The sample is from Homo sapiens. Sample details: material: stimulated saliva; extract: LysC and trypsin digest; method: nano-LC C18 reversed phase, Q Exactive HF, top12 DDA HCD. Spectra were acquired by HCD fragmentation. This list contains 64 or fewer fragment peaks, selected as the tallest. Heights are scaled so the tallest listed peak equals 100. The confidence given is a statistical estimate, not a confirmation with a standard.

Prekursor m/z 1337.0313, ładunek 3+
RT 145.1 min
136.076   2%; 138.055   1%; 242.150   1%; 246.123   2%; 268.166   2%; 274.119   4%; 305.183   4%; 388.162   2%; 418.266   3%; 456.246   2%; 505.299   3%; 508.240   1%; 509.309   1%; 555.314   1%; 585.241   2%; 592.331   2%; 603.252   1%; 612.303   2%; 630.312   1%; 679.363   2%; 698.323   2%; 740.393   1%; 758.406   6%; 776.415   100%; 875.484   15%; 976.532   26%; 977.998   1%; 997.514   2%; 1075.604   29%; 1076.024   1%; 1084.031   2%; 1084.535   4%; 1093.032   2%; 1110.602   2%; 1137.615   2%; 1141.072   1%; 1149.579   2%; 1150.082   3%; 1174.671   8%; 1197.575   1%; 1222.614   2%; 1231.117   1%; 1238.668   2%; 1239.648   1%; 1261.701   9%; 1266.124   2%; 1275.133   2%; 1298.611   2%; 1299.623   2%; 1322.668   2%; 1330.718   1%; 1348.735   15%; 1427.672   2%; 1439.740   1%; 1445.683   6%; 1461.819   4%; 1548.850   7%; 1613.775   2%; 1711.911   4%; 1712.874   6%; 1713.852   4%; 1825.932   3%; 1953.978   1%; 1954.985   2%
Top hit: SWNSGALTSGVHTFPAVLQSSGLYSLSSVVTVPSSSLGTK [99%]
Mods: none
Theoretical neutral mass: 4008.0480 Da
Mass error: +6.0 ppm
Share of listed intensity explained: 89%
Cleavages seen: 25 of 39
Protein match: Immunoglobulin heavy constant gamma 4 (IGHG4, P01861)
Organism: Homo sapiens
Observed mass: 4008.072 Da
Order not fixed by the main ion series: S1-W2, S4-A6, L7-H12, P15-A16, V17-L18, S20-G22, G38-K40
Labelled peaks: 136.076 immonium Y, 242.150 internal LQ, 246.123 a2, 268.166 internal PAV, 274.119 b2, 305.183 y3, 388.162 b3, 418.266 y4, 505.299 y5, 509.309 internal PAVLQ, 585.241 b6-H2O, 592.331 y6, 603.252 b6, 679.363 y7, 698.323 b7-H2O, 758.406 y8-H2O, 776.415 y8, 875.484 y9, 976.532 y10, 1075.604 y11, 1084.031 b22-H2O++, 1084.535 b22-NH3++, 1093.032 b22++, 1141.072 b23-NH3++, 1149.579 b23++, 1150.082 b23++ isotope, 1174.671 y12, 1197.575 b12, 1231.117 b24++, 1261.701 y13, 1266.124 b25-NH3++, 1298.611 b13, 1299.623 b13 isotope, 1322.668 b26-NH3++, 1330.718 y14-H2O, 1348.735 y14, 1427.672 b14-H2O, 1445.683 b14, 1461.819 y15, 1548.850 y16, 1613.775 b16, 1711.911 y17, 1825.932 b18, 1953.978 b19, 1954.985 b19 isotope